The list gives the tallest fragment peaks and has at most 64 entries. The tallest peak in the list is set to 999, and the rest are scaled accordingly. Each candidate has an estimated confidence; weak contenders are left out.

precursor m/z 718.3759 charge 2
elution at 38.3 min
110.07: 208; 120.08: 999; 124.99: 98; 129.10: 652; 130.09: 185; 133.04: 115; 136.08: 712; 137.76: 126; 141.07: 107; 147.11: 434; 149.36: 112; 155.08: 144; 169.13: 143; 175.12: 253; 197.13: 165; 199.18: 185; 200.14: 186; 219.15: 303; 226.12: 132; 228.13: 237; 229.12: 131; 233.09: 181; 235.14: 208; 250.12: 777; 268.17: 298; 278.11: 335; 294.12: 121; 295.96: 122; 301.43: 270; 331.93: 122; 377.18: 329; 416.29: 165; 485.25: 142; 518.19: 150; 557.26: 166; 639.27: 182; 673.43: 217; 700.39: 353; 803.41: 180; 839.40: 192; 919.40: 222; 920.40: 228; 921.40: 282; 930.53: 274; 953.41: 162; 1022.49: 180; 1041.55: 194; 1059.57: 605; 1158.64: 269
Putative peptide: NYVEEQASVGIVK
How sure: 99%
Modifications: none | Chemical formula: C63H102N16O22 | Mass error: +1.2 ppm | Explained intensity: 42% | Bonds covered: 7 of 12 | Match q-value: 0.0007 | Source protein: Calcium-activated chloride channel regulator 1 isoform X1 (clca1, A0AB32T148) | Residues: 400-412 | Organism: Danio rerio | Order taken from the database: N1-Y2, E5-Q6, A7-S8, G10-V12
Fragment ions: y1 at 147.11, y4 at 416.29, y7 at 673.43, y9 at 930.53, y10 at 1059.57, y11 at 1158.64, b2 at 278.11, b3 at 377.18, b8 at 921.40, y1-H2O at 129.10, y1-NH3 at 130.09, a2 at 250.12, immonium Y at 136.08

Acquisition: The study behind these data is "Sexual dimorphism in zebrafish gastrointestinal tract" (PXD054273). Material from Danio rerio was analysed. Sample conditions: material: gastrointestinal tract. Protein cleavage by trypsin. MS/MS on Q Exactive HF, fragmentation by HCD.